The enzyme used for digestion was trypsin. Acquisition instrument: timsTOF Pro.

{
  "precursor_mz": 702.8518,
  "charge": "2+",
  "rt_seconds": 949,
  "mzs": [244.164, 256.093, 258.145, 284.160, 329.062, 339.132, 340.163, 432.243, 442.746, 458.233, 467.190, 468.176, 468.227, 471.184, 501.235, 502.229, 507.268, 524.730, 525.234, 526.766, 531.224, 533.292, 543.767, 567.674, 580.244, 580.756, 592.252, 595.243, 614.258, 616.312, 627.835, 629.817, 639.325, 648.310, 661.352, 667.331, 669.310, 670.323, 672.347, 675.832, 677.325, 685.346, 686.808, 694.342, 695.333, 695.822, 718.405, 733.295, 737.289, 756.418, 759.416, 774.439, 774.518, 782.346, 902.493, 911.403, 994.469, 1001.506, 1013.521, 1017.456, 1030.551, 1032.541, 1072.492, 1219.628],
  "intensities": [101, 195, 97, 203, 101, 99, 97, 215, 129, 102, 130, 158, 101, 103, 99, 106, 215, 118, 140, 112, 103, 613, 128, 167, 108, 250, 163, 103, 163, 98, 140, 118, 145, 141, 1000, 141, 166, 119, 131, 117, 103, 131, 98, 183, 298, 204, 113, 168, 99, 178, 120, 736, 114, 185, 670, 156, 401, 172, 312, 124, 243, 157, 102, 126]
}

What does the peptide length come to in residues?
13 residues long.

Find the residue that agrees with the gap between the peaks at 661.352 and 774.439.
The distance between the peaks is 113.087, which fits the residue mass of leucine or isoleucine (L/I), 113.084.

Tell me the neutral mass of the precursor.
1403.689 Da, the result of (m/z minus 1.00728) times 2.

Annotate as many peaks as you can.
244.164 -> y2, 256.093 -> b3-H2O, 432.243 -> y4, 442.746 -> y8-H2O²⁺, 507.268 -> y9-NH3²⁺, 533.292 -> y5, 629.817 -> y12-NH3²⁺, 661.352 -> y6, 694.342 -> precursor-NH3²⁺, 756.418 -> y7-H2O, 774.439 -> y7, 902.493 -> y8, 1013.521 -> y9-NH3, 1030.551 -> y9

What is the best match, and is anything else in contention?
EGSTQQLQTTSPK (0.99)

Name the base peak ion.
The peak at m/z 661.352 comes from y6, that is, the last 6 residues (QTTSPK), charge 1+.

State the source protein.
RNA-binding protein 26 (RBM26, Q5T8P6), residues 606 to 618.

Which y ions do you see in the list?
y2, y4, y5, y6, y7, y8 and y9.

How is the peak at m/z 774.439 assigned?
The annotation at m/z 774.439 is y7, which stands for the last 7 residues (LQTTSPK), charge 1+.